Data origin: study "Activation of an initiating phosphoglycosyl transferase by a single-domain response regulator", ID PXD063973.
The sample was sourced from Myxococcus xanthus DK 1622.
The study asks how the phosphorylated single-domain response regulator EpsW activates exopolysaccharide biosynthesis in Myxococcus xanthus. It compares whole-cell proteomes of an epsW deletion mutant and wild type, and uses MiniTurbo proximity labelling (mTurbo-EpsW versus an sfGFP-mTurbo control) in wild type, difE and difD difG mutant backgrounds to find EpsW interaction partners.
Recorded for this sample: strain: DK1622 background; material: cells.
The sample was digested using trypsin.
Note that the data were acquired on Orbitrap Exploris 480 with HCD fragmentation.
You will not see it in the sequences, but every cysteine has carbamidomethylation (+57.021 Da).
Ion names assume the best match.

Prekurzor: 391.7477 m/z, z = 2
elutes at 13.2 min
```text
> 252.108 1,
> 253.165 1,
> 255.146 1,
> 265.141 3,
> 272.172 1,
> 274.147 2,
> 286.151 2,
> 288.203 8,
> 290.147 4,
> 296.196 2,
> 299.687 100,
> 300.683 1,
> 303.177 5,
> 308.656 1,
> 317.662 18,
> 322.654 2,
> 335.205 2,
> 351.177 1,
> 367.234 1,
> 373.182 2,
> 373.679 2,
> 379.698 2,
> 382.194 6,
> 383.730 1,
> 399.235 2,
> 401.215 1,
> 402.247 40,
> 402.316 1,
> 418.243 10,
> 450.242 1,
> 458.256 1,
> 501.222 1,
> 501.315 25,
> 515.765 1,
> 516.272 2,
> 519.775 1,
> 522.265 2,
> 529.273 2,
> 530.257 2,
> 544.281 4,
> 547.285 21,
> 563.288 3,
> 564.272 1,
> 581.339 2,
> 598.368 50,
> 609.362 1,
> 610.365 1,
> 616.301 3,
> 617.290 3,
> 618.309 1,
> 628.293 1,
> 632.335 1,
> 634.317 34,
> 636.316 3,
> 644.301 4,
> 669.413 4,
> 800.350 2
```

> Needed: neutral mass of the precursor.
Computed: 781.481 Da. Method: (m/z − 1.00728) × 2.

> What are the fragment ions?
303.177 is y2+, 402.247 is y3+, 501.315 is y4+, 598.368 is y5+, 299.687 is y5++, 335.205 is y6++, 286.151 is y2-NH3+, 581.339 is y5-NH3+, 296.196 is int. PVV, 367.234 is int. APVV

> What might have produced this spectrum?
LAPVVQR 98%

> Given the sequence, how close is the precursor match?
Calculated m/z 391.7478 implies an error of -0.2 ppm.